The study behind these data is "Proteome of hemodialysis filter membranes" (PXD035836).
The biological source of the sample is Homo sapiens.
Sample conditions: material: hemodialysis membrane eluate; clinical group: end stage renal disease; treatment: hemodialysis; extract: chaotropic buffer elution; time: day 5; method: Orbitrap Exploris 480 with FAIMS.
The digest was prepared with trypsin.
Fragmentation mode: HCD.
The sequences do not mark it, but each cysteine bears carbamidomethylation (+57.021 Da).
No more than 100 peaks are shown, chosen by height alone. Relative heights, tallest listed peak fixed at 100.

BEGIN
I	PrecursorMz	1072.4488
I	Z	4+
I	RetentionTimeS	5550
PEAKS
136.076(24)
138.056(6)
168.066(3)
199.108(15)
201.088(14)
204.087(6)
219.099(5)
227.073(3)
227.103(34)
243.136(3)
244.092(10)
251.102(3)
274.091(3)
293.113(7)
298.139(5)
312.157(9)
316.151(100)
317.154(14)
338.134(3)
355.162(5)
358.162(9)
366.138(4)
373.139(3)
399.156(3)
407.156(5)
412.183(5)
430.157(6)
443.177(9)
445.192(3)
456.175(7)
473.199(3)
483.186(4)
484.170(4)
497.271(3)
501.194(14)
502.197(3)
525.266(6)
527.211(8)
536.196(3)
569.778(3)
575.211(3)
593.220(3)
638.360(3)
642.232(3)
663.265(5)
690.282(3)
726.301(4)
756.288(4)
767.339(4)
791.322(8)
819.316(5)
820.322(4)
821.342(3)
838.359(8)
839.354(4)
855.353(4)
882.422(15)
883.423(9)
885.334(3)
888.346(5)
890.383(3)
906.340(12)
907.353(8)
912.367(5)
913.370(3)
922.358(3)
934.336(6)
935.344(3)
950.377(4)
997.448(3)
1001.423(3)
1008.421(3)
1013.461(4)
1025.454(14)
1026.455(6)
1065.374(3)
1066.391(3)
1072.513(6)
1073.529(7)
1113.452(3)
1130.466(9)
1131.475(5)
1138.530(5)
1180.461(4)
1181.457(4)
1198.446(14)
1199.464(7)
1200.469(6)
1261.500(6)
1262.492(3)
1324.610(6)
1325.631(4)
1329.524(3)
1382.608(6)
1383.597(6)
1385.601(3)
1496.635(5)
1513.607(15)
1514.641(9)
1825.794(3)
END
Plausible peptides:
1) NEEGAPQEGILEDMPVDPDNEAYEMPSEEGYQDYEPEA, fairly confident
Mods: none; Formula: C181H260N42O75S2; Calculated monoisotopic mass: 4285.7264 Da; Matched intensity: 51%; Protein's organism: Homo sapiens; Precursor neutral mass: 4285.766 Da
Matched peaks: [(136.08, "Imm-Y"), (201.09, "y2-H2O"), (219.10, "y2"), (244.09, "b2"), (298.14, "y3-H2O"), (312.16, "PVD internal"), (316.15, "y3"), (317.15, "y3 iso1"), (355.16, "PQE internal"), (358.16, "LED internal"), (373.14, "b3"), (407.16, "YQD internal"), (412.18, "PQEG internal"), (430.16, "b4"), (443.18, "PSEE internal"), (445.19, "y4"), (456.18, "PDNE internal"), (473.20, "a5"), (483.19, "b5-H2O"), (484.17, "b5-NH3"), (501.19, "b5"), (502.20, "b5 iso1"), (525.27, "PQEGI internal"), (527.21, "PDNEA internal"), (536.20, "QDYE internal"), (663.27, "PSEEGY internal"), (726.30, "b7"), (855.35, "b8"), (912.37, "b9"), (913.37, "b9 iso1"), (1008.42, "b10-NH3"), (1025.45, "b10"), (1026.46, "b10 iso1"), (1138.53, "b11"), (1329.52, "y11"), (1382.61, "b13"), (1496.64, "b14-NH3"), (1513.61, "y13")]